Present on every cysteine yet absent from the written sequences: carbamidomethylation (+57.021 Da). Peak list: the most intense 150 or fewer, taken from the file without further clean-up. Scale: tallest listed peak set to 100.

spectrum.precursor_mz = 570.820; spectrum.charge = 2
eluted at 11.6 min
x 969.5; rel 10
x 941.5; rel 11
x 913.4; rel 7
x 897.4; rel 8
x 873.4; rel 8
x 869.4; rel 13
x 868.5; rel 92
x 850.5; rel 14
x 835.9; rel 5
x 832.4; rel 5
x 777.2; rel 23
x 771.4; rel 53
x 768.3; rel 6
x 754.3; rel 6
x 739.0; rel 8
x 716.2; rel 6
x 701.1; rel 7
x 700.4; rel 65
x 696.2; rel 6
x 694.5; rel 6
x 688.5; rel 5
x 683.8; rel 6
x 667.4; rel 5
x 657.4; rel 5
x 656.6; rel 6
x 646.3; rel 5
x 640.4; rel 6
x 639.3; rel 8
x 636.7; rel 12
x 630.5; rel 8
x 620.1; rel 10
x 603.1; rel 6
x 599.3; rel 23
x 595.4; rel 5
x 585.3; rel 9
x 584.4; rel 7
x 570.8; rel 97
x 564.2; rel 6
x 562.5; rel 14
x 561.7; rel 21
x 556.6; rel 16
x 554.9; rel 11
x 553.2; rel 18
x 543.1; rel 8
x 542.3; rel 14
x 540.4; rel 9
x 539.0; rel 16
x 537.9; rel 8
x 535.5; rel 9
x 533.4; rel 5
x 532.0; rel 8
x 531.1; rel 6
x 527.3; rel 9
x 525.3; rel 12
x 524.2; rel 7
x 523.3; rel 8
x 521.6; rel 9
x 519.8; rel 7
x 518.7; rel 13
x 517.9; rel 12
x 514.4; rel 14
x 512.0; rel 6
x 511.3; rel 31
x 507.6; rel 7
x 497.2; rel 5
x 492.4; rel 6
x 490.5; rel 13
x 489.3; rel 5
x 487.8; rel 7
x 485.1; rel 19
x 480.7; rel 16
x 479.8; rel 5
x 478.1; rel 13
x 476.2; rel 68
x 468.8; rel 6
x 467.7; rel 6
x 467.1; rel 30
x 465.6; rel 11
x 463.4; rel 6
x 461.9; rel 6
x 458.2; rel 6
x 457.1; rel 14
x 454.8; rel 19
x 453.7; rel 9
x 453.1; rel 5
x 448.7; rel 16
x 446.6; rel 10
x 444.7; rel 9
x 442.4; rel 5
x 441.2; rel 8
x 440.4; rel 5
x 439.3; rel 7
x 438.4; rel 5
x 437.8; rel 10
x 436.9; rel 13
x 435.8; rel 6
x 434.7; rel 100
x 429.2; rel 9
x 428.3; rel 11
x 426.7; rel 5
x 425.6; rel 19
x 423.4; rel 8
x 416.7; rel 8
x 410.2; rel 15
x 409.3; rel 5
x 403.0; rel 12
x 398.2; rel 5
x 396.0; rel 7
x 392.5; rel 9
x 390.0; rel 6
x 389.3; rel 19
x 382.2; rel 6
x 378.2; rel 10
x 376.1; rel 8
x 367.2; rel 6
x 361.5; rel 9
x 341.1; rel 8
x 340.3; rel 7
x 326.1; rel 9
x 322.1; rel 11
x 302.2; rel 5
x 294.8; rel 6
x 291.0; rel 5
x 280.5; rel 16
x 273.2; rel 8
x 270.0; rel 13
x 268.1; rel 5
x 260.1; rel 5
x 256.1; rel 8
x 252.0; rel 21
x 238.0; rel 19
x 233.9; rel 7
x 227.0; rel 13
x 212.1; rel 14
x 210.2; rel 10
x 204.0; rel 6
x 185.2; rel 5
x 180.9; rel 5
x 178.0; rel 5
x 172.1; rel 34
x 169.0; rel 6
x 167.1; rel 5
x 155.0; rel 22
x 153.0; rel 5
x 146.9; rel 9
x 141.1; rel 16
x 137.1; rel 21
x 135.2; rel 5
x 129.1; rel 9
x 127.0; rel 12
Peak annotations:
511.3  y4
777.2  y6
155.0  y1
561.7  parent-H2O++
389.3  y6++
514.4  y8++
873.4  b7
913.4  y7
382.2  y3
268.1  y2
Candidate: LNK(+8.01)HEENLK(+8.01)
Confidence in the match: 40%

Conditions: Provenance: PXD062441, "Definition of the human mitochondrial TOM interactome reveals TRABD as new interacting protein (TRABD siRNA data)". Origin (species): Homo sapiens. Digest: trypsin. Instrument and fragmentation method: Orbitrap Ascend, HCD. Fragment masses are of low resolution, good to about 0.5 m/z.